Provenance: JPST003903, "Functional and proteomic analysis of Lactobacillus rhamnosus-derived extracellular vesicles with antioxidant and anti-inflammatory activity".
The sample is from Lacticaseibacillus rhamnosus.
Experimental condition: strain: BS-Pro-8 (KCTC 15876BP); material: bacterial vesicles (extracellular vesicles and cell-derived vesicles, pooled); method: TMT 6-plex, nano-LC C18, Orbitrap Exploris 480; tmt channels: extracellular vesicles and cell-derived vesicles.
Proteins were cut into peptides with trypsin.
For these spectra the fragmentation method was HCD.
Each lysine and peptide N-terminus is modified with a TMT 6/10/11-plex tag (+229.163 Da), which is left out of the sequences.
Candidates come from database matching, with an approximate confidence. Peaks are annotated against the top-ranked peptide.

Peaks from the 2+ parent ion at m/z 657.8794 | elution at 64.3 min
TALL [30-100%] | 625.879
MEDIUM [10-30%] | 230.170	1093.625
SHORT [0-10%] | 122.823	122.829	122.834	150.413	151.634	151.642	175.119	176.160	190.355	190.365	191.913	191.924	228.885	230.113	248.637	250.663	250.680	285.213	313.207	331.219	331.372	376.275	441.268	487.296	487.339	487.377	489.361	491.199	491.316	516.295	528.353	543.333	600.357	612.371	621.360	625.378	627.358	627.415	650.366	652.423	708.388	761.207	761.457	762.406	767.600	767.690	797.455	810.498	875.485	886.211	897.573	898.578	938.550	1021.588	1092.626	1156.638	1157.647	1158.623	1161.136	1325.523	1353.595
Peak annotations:
230.170: whole tag
376.275: y1
441.268: y6(2+)
489.361: y2
625.879: precursor-CH4SO(2+)
652.423: y3
810.498: y5
875.485: b7-CH4SO
938.550: y7
Top candidate: M(ox)GASAYLK
Match probability: 0.90
Modifications: oxidation on M1; Chemical formula: C53[13C]8H101N11[15N]2O16S; Calculated monoisotopic mass: 1313.7419 Da; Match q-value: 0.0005; Precursor neutral mass: 1313.744 Da; Residues the ladder does not order: S4-A5